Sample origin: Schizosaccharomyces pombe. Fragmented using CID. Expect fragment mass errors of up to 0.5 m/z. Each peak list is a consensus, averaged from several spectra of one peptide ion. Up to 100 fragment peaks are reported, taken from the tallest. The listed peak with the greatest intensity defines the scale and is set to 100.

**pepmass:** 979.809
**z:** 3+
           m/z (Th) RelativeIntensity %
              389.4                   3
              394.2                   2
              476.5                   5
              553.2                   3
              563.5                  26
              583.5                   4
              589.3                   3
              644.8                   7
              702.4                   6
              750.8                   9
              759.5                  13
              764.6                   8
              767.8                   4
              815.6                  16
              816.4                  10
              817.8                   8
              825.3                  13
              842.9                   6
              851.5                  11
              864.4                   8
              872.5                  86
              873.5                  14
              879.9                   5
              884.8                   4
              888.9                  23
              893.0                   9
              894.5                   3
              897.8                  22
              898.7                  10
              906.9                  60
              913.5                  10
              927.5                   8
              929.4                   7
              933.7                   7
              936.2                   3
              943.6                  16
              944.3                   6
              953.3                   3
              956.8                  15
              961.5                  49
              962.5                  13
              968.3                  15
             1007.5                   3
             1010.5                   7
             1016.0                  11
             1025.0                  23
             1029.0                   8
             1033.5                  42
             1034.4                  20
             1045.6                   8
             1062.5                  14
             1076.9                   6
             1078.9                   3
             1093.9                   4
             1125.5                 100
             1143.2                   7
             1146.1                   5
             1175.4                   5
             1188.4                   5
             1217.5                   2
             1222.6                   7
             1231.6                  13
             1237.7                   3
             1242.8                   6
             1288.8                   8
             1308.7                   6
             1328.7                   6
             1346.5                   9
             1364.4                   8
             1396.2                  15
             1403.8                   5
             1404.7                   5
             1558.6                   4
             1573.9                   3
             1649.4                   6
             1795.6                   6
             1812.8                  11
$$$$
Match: E[Glu->pyro-Glu]DGQIQDTHSISAGLDYPGVGPELSELK
Match probability: 90%
Alternative assignments: nothing close
Elemental formula: C127H197N33O47; Monoisotopic mass: 2936.4040 Da; From protein: Tryptophan synthase (trp2, O13831); Position in protein: 584-611
Assignments:
* 1125.5 = y11
* 872.5 = y8
* 906.9 = b17^2+
* 1033.5 = b20^2+
* 563.5 = y11^2+
* 815.6 = y7
* 1396.2 = b27^2+
* 873.5 = y8 isotope
* 825.3 = b16^2+
* 1231.6 = b24^2+
* 851.5 = b8-H2O
* 1812.8 = b17
* 816.4 = y7 isotope
* 1346.5 = b13-H2O
* 1364.4 = b13
* 1288.8 = y12
* 1222.6 = b24-H2O^2+
* 1143.2 = y22^2+
* 1010.5 = y10-H2O
* 842.9 = y24^3+
* 1403.8 = y13
* 767.8 = b15^2+
* 1573.9 = y15
* 589.3 = y5
* 389.4 = y3
* 394.2 = b4-H2O